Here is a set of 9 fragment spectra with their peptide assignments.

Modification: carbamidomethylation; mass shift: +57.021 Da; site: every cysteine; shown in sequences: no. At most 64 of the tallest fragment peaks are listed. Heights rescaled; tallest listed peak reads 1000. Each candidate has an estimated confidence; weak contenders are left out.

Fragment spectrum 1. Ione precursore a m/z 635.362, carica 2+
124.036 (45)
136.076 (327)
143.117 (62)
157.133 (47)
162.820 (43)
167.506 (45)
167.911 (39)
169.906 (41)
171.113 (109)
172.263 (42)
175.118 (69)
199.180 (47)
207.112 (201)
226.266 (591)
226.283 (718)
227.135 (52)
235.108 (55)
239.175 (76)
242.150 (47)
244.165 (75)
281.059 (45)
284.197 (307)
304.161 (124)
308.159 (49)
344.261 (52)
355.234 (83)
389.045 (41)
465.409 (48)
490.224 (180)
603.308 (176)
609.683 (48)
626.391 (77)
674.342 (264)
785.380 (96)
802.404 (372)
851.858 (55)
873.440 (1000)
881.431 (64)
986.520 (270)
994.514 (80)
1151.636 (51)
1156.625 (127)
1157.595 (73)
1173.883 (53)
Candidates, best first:
1. LGLIAQALGEER | 0.99
Monoisotopic mass: 1268.7089 Da
Cleavages seen: 10 of 11
Order not shown by the fragments: G9-E10
What each peak is:
124.036 (45) ?
136.076 (327) ?
143.117 (62) a2
157.133 (47) ?
162.820 (43) ?
167.506 (45) ?
167.911 (39) ?
169.906 (41) ?
171.113 (109) b2
172.263 (42) ?
175.118 (69) y1
199.180 (47) ?
207.112 (201) ?
226.266 (591) ?
226.283 (718) ?
227.135 (52) ?
235.108 (55) ?
239.175 (76) ?
242.150 (47) int ALG
244.165 (75) ?
281.059 (45) ?
284.197 (307) b3
304.161 (124) y2
308.159 (49) ?
344.261 (52) ?
355.234 (83) int GLIA
389.045 (41) ?
465.409 (48) ?
490.224 (180) y4
603.308 (176) y5
609.683 (48) ?
626.391 (77) ?
674.342 (264) y6
785.380 (96) y7-NH3
802.404 (372) y7
851.858 (55) ?
873.440 (1000) y8
881.431 (64) ?
986.520 (270) y9
994.514 (80) ?
1151.636 (51) ?
1156.625 (127) y11
1157.595 (73) ?
1173.883 (53) ?

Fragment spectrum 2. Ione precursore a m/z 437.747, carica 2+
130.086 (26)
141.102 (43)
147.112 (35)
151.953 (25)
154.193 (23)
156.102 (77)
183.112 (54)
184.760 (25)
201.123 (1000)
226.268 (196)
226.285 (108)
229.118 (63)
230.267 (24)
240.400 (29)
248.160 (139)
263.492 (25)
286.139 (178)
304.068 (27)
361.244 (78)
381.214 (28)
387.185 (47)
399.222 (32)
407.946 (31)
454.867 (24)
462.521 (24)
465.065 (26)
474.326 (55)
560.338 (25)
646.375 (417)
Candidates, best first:
1. DIGDIITK | 0.99
Monoisotopic mass: 873.4807 Da
Cleavages seen: 6 of 7
Order not shown by the fragments: D1-I2
What each peak is:
130.086 (26) y1-NH3
141.102 (43) ?
147.112 (35) y1
151.953 (25) ?
154.193 (23) ?
156.102 (77) ?
183.112 (54) ?
184.760 (25) ?
201.123 (1000) a2
226.268 (196) ?
226.285 (108) ?
229.118 (63) b2
230.267 (24) ?
240.400 (29) ?
248.160 (139) y2
263.492 (25) ?
286.139 (178) b3
304.068 (27) ?
361.244 (78) y3
381.214 (28) ?
387.185 (47) ?
399.222 (32) int IGDI
407.946 (31) ?
454.867 (24) ?
462.521 (24) ?
465.065 (26) ?
474.326 (55) y4
560.338 (25) ?
646.375 (417) y6

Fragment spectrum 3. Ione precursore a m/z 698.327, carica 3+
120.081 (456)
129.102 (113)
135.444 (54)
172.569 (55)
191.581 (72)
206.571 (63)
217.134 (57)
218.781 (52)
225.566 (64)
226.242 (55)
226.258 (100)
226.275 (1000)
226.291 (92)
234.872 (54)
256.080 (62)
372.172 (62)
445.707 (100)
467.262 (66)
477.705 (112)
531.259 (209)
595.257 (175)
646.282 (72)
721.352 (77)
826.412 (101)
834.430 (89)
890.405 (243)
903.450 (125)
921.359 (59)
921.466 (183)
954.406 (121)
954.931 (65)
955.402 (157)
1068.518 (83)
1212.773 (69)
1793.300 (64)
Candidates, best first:
1. KTGETGFLSFAPFDPM(+15.99)GM(+15.99)K | 0.90
Monoisotopic mass: 2091.9646 Da
Cleavages seen: 5 of 18
Order not shown by the fragments: K1-F7, F10-A11, P12-D14, P15-K19
What each peak is:
120.081 (456) imm(F)
129.102 (113) y1-H2O
135.444 (54) ?
172.569 (55) ?
191.581 (72) ?
206.571 (63) ?
217.134 (57) ?
218.781 (52) ?
225.566 (64) ?
226.242 (55) ?
226.258 (100) ?
226.275 (1000) ?
226.291 (92) ?
234.872 (54) ?
256.080 (62) ?
372.172 (62) ?
445.707 (100) y8-CH4SO^2
467.262 (66) ?
477.705 (112) y8^2
531.259 (209) y5-CH4SO
595.257 (175) y5
646.282 (72) y6-CH4SO
721.352 (77) b7
826.412 (101) ?
834.430 (89) b8
890.405 (243) y8-CH4SO
903.450 (125) b9-H2O
921.359 (59) ?
921.466 (183) b9
954.406 (121) y8
954.931 (65) ?
955.402 (157) ?
1068.518 (83) ?
1212.773 (69) ?
1793.300 (64) ?

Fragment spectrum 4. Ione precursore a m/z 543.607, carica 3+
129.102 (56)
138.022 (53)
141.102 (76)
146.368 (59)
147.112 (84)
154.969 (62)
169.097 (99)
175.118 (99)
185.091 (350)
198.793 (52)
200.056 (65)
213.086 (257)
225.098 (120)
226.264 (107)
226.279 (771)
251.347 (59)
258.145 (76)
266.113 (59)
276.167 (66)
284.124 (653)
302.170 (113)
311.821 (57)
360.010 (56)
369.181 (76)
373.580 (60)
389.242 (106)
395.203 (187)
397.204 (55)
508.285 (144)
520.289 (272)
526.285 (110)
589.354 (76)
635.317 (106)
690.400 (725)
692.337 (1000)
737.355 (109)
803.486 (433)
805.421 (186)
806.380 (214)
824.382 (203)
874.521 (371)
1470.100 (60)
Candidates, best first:
1. SHGLINDSIGDMLTR | 0.99
Monoisotopic mass: 1627.7988 Da
Cleavages seen: 10 of 14
Order not shown by the fragments: S1-H2, G3-L4, N6-D7, M12-L13
What each peak is:
129.102 (56) ?
138.022 (53) ?
141.102 (76) ?
146.368 (59) ?
147.112 (84) ?
154.969 (62) ?
169.097 (99) ?
175.118 (99) y1
185.091 (350) ?
198.793 (52) ?
200.056 (65) ?
213.086 (257) ?
225.098 (120) b2
226.264 (107) ?
226.279 (771) ?
251.347 (59) ?
258.145 (76) int SIG
266.113 (59) ?
276.167 (66) y2
284.124 (653) ?
302.170 (113) ?
311.821 (57) ?
360.010 (56) ?
369.181 (76) b7^2
373.580 (60) ?
389.242 (106) ?
395.203 (187) b4
397.204 (55) ?
508.285 (144) b5
520.289 (272) y4
526.285 (110) ?
589.354 (76) ?
635.317 (106) y5
690.400 (725) ?
692.337 (1000) y6
737.355 (109) b7
803.486 (433) ?
805.421 (186) y7
806.380 (214) b8-H2O
824.382 (203) b8
874.521 (371) ?
1470.100 (60) ?

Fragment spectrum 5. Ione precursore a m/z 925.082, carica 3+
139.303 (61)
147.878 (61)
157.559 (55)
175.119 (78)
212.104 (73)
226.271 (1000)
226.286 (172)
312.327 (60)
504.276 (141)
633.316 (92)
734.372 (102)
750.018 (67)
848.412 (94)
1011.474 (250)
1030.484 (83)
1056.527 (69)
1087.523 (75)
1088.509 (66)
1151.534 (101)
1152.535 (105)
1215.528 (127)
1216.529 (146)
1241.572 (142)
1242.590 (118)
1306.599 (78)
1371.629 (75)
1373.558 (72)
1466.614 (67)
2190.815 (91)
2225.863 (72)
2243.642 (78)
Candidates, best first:
1. KFEVYSFEGPGVAM(+15.99)GM(+15.99)YNTEESIR | 0.90
Monoisotopic mass: 2772.2411 Da
Cleavages seen: 10 of 23
Order not shown by the fragments: K1-V4, Y5-E8, P10-G11, V12-M14, G15-M16, E20-I23
What each peak is:
139.303 (61) ?
147.878 (61) ?
157.559 (55) ?
175.119 (78) y1
212.104 (73) int GPG
226.271 (1000) ?
226.286 (172) ?
312.327 (60) ?
504.276 (141) b4
633.316 (92) y5
734.372 (102) y6
750.018 (67) ?
848.412 (94) y7
1011.474 (250) y8
1030.484 (83) b8
1056.527 (69) ?
1087.523 (75) b9
1088.509 (66) ?
1151.534 (101) y10-CH4SO
1152.535 (105) y10-CH4SO+i
1215.528 (127) y10
1216.529 (146) y10+i
1241.572 (142) b11
1242.590 (118) ?
1306.599 (78) ?
1371.629 (75) ?
1373.558 (72) ?
1466.614 (67) ?
2190.815 (91) ?
2225.863 (72) ?
2243.642 (78) ?

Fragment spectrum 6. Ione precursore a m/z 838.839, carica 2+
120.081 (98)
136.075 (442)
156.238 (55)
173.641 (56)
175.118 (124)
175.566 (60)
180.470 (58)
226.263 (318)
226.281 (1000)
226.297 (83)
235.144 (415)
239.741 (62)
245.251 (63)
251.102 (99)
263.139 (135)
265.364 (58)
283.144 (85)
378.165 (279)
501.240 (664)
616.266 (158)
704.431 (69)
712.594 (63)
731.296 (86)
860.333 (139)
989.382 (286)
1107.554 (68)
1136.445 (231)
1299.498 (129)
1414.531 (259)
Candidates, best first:
1. YVDYFEEDDPNDR | 0.99
Monoisotopic mass: 1675.6638 Da
Cleavages seen: 9 of 12
Order not shown by the fragments: Y1-V2, P10-D12
What each peak is:
120.081 (98) imm(F)
136.075 (442) imm(Y)
156.238 (55) ?
173.641 (56) ?
175.118 (124) y1
175.566 (60) ?
180.470 (58) ?
226.263 (318) ?
226.281 (1000) ?
226.297 (83) ?
235.144 (415) a2
239.741 (62) ?
245.251 (63) ?
251.102 (99) ?
263.139 (135) b2
265.364 (58) ?
283.144 (85) ?
378.165 (279) b3
501.240 (664) y4
616.266 (158) y5
704.431 (69) ?
712.594 (63) ?
731.296 (86) y6
860.333 (139) y7
989.382 (286) y8
1107.554 (68) ?
1136.445 (231) y9
1299.498 (129) y10
1414.531 (259) y11

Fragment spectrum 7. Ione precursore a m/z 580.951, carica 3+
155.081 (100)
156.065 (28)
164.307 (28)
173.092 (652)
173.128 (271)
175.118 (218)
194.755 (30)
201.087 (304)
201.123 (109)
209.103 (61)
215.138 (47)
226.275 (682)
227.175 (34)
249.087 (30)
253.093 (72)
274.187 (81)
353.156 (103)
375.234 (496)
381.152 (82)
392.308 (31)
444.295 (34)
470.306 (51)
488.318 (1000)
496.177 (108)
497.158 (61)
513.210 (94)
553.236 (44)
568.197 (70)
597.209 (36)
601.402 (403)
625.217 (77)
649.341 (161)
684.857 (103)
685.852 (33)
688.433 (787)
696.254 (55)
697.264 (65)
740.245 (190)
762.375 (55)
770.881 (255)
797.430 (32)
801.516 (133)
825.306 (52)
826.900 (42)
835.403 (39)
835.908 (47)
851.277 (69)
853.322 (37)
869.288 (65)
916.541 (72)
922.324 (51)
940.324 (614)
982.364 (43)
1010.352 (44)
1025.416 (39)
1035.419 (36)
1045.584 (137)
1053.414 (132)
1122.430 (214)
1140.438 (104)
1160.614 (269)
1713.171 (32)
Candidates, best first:
1. AEGDAHDEDISIITVR | 0.99
Monoisotopic mass: 1739.8326 Da
Cleavages seen: 14 of 15
Order not shown by the fragments: G3-D4
What each peak is:
155.081 (100) ?
156.065 (28) ?
164.307 (28) ?
173.092 (652) a2
173.128 (271) int IS-CO
175.118 (218) y1
194.755 (30) ?
201.087 (304) b2
201.123 (109) int IS
209.103 (61) int AH
215.138 (47) int IT
226.275 (682) ?
227.175 (34) int II
249.087 (30) ?
253.093 (72) int HD
274.187 (81) y2
353.156 (103) ?
375.234 (496) y3
381.152 (82) int GDAH
392.308 (31) ?
444.295 (34) ?
470.306 (51) y4-H2O
488.318 (1000) y4
496.177 (108) ?
497.158 (61) int HDED
513.210 (94) ?
553.236 (44) ?
568.197 (70) ?
597.209 (36) ?
601.402 (403) y5
625.217 (77) ?
649.341 (161) y11^2
684.857 (103) y12^2
685.852 (33) ?
688.433 (787) y6
696.254 (55) b7
697.264 (65) ?
740.245 (190) ?
762.375 (55) y14-NH3^2
770.881 (255) y14^2
797.430 (32) ?
801.516 (133) y7
825.306 (52) b8
826.900 (42) ?
835.403 (39) y15^2
835.908 (47) y15^2+i
851.277 (69) ?
853.322 (37) ?
869.288 (65) ?
916.541 (72) y8
922.324 (51) ?
940.324 (614) b9
982.364 (43) ?
1010.352 (44) ?
1025.416 (39) a10
1035.419 (36) ?
1045.584 (137) y9
1053.414 (132) b10
1122.430 (214) b11-H2O
1140.438 (104) b11
1160.614 (269) y10
1713.171 (32) ?

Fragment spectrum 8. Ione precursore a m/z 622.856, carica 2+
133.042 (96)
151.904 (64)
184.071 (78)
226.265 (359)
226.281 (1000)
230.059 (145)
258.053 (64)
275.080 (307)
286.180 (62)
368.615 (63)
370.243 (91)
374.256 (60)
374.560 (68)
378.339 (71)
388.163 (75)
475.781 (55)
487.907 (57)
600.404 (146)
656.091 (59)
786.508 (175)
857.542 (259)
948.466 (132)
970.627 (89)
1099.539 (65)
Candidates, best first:
1. CNLASVVLQLK | 0.90
Monoisotopic mass: 1243.6958 Da
Cleavages seen: 4 of 10
Order not shown by the fragments: C1-N2, S5-V6, V7-K11
What each peak is:
133.042 (96) a1
151.904 (64) ?
184.071 (78) ?
226.265 (359) ?
226.281 (1000) ?
230.059 (145) ?
258.053 (64) b2-NH3
275.080 (307) b2
286.180 (62) ?
368.615 (63) ?
370.243 (91) y3-H2O
374.256 (60) ?
374.560 (68) ?
378.339 (71) ?
388.163 (75) b3
475.781 (55) ?
487.907 (57) ?
600.404 (146) y5
656.091 (59) ?
786.508 (175) y7
857.542 (259) y8
948.466 (132) ?
970.627 (89) y9
1099.539 (65) ?

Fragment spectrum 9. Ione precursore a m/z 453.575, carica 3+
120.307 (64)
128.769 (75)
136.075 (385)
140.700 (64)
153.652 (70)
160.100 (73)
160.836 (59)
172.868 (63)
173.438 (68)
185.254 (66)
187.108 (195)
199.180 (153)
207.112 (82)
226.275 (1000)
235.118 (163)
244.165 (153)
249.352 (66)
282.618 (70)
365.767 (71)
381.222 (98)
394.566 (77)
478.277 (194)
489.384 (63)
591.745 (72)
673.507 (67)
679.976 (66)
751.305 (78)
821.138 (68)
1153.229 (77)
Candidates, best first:
1. IIDVNYYPHPK | 0.90
Monoisotopic mass: 1357.7030 Da
Cleavages seen: 3 of 10
Order not shown by the fragments: I1-Y7, P10-K11
What each peak is:
120.307 (64) ?
128.769 (75) ?
136.075 (385) imm(Y)
140.700 (64) ?
153.652 (70) ?
160.100 (73) ?
160.836 (59) ?
172.868 (63) ?
173.438 (68) ?
185.254 (66) ?
187.108 (195) ?
199.180 (153) a2
207.112 (82) ?
226.275 (1000) ?
235.118 (163) ?
244.165 (153) y2
249.352 (66) ?
282.618 (70) ?
365.767 (71) ?
381.222 (98) y3
394.566 (77) ?
478.277 (194) y4
489.384 (63) ?
591.745 (72) ?
673.507 (67) ?
679.976 (66) ?
751.305 (78) ?
821.138 (68) ?
1153.229 (77) ?

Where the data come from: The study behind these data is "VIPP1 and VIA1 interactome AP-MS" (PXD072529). The study's record names Synechocystis sp. PCC 6803 and Chlamydomonas reinhardtii. Digitonin lysis, anti-VIPP1 (Protein A Dynabeads) or anti-FLAG M2 immunoprecipitation, SDS-PAGE, in-gel reduction, alkylation and trypsin digestion; nano-LC C18 with Orbitrap Exploris 480 FAIMS DDA or Orbitrap Astral DIA. The protease used was trypsin. Which fragmentation method? HCD.